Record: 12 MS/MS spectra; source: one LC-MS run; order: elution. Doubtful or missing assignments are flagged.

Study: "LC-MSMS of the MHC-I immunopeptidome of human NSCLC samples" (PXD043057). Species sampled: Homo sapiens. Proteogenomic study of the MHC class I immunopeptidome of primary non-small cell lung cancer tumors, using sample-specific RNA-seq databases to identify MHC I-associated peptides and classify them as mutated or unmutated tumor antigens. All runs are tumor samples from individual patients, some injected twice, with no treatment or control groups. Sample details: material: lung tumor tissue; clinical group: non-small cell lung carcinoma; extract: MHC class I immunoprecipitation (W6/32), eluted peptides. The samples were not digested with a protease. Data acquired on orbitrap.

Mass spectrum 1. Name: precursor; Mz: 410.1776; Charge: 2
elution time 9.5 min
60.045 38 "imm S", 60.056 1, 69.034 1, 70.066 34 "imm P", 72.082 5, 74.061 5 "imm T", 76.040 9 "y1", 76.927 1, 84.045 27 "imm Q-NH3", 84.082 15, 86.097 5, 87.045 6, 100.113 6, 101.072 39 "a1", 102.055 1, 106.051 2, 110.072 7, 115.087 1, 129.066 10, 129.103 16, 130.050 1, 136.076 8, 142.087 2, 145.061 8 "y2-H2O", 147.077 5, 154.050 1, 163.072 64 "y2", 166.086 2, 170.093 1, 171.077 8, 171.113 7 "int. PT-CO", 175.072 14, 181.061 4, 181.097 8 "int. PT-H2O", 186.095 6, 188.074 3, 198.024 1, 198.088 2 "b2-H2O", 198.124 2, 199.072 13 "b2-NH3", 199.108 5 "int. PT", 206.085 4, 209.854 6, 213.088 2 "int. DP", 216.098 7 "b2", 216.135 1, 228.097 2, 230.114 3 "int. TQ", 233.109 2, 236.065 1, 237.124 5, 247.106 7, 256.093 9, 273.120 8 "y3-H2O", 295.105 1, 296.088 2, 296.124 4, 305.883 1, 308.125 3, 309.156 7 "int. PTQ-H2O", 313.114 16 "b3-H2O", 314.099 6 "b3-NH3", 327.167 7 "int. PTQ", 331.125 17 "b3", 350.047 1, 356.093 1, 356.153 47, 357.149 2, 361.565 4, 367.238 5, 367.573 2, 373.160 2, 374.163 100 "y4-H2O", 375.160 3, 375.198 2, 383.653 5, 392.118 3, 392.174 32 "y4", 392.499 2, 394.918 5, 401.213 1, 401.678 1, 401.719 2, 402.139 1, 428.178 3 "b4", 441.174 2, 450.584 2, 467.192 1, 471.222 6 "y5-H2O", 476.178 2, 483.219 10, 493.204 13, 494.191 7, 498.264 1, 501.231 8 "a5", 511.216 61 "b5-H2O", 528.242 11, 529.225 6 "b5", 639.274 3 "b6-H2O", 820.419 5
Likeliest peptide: QSDPTQSG, probability 95%
Mods: none
Theoretical neutral mass: 818.3406 Da
Precursor error: +0.0 ppm
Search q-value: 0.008
Neutral mass: 818.341 Da

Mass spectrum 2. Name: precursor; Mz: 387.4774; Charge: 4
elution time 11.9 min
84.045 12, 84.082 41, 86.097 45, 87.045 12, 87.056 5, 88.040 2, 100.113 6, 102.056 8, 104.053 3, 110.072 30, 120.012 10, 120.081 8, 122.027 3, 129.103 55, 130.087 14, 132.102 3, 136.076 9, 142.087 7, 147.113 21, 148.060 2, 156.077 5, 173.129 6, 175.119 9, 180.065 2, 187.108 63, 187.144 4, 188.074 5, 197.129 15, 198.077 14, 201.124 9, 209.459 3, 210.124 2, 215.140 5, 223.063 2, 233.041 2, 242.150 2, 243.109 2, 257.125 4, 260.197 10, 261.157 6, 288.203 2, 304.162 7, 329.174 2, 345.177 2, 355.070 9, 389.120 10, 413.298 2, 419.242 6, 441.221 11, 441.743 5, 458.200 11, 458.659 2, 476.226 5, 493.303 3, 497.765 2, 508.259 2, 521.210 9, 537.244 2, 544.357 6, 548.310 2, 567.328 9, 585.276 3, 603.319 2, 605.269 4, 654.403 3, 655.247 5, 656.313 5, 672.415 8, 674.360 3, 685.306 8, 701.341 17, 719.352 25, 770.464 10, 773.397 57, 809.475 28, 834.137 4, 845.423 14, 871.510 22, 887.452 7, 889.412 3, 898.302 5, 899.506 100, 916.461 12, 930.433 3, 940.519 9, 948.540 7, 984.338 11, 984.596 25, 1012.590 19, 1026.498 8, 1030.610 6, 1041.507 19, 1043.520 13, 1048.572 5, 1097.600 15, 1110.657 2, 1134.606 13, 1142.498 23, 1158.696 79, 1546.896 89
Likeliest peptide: not identified
Neutral mass: 1545.880 Da

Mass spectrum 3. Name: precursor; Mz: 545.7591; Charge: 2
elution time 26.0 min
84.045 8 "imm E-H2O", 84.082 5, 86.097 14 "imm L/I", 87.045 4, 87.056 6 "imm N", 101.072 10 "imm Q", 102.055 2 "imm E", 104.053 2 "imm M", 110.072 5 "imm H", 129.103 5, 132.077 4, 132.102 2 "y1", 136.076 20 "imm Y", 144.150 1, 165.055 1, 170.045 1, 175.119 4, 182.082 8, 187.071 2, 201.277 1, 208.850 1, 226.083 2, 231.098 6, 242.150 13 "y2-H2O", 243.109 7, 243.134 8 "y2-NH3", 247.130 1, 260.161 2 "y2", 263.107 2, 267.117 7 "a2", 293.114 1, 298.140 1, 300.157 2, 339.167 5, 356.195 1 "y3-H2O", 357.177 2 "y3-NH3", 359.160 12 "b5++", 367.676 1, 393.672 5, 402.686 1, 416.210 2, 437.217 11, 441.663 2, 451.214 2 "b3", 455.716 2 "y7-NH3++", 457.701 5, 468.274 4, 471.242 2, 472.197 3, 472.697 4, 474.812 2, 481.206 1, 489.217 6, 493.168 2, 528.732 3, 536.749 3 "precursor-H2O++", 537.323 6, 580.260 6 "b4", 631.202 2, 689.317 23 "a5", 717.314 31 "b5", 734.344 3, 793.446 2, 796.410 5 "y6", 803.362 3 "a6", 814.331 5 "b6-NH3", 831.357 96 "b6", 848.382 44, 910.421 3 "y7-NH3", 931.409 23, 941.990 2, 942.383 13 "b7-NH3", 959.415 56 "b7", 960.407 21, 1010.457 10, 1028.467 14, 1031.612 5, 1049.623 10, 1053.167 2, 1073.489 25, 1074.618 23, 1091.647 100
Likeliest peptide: YMREHNQL, probability 90%
Mods: none
Theoretical neutral mass: 1089.5026 Da
Precursor error: +1.0 ppm
Neutral mass: 1089.504 Da

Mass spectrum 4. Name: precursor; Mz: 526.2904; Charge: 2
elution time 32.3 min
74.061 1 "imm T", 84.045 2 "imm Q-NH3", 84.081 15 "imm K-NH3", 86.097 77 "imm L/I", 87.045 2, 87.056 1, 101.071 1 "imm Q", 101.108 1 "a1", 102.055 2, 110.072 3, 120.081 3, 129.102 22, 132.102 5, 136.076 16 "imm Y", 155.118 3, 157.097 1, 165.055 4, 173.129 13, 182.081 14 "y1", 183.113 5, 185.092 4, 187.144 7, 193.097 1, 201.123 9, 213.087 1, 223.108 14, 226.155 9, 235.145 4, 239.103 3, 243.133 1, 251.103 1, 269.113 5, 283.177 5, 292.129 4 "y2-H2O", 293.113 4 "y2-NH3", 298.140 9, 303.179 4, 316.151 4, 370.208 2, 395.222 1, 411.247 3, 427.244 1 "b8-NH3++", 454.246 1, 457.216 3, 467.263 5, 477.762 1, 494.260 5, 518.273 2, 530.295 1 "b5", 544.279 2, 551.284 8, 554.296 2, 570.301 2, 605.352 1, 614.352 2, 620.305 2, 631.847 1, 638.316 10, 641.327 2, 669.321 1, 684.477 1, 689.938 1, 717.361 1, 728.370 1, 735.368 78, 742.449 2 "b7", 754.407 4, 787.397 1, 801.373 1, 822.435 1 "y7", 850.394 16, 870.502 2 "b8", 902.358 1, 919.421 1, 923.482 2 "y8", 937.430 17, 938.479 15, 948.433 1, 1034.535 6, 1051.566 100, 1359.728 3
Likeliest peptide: KTDGKIVQY, probability 70%
Neutral mass: 1050.566 Da
Apparently also in the isolation window: LSDPSGPKSY, 2+, precursor 525.76. Ions: b2 201.123, y2 269.113, b3 316.151, y4 494.260, y5 551.284, y6 638.316, y7 735.368, y8 850.394, y9 937.430

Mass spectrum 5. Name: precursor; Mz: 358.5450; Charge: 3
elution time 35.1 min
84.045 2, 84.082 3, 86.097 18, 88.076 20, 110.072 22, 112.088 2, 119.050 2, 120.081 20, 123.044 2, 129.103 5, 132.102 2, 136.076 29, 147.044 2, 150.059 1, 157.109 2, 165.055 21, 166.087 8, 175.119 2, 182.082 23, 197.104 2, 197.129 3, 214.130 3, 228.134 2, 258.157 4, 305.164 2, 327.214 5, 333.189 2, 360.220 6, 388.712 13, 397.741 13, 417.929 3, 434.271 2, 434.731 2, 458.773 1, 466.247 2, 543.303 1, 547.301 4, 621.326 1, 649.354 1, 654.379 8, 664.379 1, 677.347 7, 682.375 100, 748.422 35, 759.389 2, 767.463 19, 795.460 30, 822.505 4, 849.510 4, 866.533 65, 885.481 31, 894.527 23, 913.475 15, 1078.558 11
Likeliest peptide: no peptide assigned
Neutral mass: 1072.613 Da

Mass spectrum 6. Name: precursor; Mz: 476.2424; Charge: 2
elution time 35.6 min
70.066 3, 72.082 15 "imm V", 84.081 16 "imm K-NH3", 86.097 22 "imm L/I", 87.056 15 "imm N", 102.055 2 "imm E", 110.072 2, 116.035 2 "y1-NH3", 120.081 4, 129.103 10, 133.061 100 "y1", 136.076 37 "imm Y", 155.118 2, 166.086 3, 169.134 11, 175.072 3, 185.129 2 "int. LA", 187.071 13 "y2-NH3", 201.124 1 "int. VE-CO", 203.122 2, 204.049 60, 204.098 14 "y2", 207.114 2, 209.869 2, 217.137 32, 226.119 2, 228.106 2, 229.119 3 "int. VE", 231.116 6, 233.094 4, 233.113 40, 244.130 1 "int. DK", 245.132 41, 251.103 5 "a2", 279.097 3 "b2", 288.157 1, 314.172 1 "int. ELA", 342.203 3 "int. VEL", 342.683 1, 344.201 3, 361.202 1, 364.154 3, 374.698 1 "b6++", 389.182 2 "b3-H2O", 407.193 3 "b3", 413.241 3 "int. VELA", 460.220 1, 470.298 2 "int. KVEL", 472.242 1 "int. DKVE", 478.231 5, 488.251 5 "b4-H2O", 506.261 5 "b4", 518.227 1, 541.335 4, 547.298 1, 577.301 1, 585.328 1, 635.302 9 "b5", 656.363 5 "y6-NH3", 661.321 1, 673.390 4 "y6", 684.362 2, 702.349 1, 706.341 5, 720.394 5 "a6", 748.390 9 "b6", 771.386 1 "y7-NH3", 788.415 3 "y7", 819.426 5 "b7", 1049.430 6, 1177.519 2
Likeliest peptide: YDKVELAN, probability 95%
Mods: none
Theoretical neutral mass: 950.4709 Da
Precursor error: -0.7 ppm
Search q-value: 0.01
Neutral mass: 950.470 Da

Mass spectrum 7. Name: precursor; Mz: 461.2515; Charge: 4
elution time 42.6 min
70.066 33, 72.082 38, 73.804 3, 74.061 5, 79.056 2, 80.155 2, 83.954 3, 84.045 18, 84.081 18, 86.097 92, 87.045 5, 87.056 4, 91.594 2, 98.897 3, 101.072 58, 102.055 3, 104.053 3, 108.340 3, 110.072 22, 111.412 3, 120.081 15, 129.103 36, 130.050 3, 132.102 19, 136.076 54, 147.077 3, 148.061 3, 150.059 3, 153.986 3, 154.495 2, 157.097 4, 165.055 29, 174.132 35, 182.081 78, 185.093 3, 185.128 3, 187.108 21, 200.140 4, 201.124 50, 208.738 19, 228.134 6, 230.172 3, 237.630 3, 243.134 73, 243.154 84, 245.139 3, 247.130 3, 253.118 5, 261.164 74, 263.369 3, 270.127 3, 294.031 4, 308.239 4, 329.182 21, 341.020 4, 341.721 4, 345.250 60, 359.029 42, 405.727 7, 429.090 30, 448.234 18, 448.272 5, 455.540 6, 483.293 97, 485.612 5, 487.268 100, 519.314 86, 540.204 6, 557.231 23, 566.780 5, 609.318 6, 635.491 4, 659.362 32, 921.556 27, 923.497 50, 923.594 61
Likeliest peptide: unassigned
Neutral mass: 1840.977 Da

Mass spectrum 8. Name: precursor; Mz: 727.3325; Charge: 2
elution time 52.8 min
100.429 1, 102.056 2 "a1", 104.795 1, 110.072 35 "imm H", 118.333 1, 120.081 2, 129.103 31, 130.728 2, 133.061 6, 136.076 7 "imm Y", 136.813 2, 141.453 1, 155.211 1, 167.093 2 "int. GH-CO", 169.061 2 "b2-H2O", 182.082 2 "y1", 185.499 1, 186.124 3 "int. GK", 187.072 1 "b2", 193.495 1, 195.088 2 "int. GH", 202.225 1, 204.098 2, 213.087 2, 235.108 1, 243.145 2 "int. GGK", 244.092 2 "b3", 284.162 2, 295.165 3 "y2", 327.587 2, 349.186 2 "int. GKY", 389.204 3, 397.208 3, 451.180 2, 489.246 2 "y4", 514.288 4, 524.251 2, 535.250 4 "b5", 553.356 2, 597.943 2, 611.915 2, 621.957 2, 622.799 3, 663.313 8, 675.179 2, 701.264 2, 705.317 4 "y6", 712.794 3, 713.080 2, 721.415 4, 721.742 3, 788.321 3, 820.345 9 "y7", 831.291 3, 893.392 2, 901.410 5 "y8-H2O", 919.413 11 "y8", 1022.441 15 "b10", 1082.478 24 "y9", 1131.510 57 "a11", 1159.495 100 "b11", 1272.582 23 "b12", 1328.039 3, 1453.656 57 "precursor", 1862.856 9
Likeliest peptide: [Acetyl]-SGGKYVDSEGHLY, probability 99%
Mods: acetylation on the N-terminus
Theoretical neutral mass: 1452.6521 Da
Precursor error: -1.2 ppm
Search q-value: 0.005
Neutral mass: 1452.650 Da

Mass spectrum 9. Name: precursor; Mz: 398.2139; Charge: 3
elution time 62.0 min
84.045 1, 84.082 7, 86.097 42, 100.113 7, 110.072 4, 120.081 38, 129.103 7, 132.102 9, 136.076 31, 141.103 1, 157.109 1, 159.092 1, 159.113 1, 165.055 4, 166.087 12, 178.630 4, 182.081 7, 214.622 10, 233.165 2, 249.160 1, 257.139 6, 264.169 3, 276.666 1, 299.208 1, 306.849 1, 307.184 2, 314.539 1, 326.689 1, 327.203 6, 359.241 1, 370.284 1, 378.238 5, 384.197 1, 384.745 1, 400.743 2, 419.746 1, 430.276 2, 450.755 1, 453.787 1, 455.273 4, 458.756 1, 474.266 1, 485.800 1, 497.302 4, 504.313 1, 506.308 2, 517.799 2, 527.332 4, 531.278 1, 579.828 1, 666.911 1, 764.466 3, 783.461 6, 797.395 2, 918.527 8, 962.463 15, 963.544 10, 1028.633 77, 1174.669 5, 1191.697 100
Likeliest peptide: unassigned
Neutral mass: 1191.620 Da

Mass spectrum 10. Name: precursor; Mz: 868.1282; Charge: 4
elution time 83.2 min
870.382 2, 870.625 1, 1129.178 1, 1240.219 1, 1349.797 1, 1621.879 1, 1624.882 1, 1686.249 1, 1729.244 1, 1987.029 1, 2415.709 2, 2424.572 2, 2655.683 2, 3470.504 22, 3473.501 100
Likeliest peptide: none found
Neutral mass: 3468.484 Da

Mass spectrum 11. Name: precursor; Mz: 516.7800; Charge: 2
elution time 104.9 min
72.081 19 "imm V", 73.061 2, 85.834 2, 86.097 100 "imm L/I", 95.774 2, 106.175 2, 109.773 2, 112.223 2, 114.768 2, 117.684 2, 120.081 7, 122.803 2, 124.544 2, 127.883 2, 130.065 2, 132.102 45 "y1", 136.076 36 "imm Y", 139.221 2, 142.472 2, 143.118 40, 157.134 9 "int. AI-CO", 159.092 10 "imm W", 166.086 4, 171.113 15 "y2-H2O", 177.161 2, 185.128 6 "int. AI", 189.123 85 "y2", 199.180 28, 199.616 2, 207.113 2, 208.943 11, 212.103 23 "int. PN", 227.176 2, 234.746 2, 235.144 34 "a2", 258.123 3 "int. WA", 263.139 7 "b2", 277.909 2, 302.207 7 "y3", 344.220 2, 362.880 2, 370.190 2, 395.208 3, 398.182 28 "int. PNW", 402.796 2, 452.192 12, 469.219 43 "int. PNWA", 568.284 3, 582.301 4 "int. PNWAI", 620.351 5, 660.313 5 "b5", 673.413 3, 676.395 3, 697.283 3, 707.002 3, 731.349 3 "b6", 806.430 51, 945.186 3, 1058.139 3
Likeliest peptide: VYPNWAIGL, probability 80%
Neutral mass: 1031.545 Da

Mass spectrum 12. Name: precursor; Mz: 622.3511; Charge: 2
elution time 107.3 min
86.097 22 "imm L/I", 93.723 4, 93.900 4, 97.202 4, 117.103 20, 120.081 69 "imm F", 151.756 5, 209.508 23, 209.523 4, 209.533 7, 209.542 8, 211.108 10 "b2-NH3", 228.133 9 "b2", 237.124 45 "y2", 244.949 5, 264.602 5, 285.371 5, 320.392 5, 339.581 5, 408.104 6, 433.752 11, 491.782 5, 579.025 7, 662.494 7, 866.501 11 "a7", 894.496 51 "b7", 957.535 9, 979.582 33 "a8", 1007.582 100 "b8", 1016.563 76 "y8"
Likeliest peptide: VQPRNWLLFA, probability 75%
Neutral mass: 1242.688 Da